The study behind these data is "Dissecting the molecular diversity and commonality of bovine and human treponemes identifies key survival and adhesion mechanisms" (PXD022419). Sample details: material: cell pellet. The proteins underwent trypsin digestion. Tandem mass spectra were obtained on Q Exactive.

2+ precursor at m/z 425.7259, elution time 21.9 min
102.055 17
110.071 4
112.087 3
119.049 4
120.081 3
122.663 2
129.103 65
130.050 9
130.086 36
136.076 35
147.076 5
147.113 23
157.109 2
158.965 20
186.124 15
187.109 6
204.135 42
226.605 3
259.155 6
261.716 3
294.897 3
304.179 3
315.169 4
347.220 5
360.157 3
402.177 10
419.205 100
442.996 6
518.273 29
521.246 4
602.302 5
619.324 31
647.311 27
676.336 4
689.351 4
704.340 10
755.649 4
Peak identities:
ion	m/z
y1	147.113
y2	204.135
b2	304.179
b3	419.205
b4	518.273
b5	647.311
b6	704.340
y1-18	129.103
y1-17	130.086
y2-18	186.124
y2-17	187.109
y3-18	315.169
y6-18	676.336
b3-17	402.177
a5	619.324
imm(E)	102.055
imm(R-17)	112.087
imm(F)	120.081
Peptide: RFDVEGK (confidence 0.99)
PTMs: none; Formula: C37H59N11O12; Monoisotopic mass: 849.4345 Da; Intensity explained: 77%; Bonds covered: 5 of 6; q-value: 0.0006; Measured neutral mass: 849.437 Da; Order not fixed by the main ion series: R1-F2